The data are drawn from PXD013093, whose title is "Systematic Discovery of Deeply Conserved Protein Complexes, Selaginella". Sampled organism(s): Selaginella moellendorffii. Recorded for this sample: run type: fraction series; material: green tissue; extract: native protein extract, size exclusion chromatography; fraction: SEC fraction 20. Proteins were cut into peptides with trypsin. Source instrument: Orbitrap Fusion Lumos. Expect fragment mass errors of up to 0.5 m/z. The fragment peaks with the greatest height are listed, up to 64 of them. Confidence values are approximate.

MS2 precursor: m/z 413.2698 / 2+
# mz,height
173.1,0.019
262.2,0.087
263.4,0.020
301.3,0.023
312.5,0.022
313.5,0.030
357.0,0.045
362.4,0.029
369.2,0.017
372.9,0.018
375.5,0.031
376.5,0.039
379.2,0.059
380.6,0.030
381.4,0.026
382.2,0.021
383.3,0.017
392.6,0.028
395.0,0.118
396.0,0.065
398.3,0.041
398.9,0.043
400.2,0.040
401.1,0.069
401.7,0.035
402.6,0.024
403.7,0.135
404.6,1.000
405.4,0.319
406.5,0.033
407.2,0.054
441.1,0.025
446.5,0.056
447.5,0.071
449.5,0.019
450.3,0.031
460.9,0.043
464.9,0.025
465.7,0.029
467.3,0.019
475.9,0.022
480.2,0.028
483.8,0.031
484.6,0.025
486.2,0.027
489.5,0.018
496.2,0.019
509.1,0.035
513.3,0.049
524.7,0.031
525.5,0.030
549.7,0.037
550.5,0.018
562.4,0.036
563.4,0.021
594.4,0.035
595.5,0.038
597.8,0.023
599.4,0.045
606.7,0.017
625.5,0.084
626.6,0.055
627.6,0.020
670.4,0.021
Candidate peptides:
1. QALLKPR, 80%
2. something unlisted, 20%
Precursor neutral mass: 824.525 Da
Peak annotations:
400.2: y3
513.3: y4
404.6: parent-H2O 2+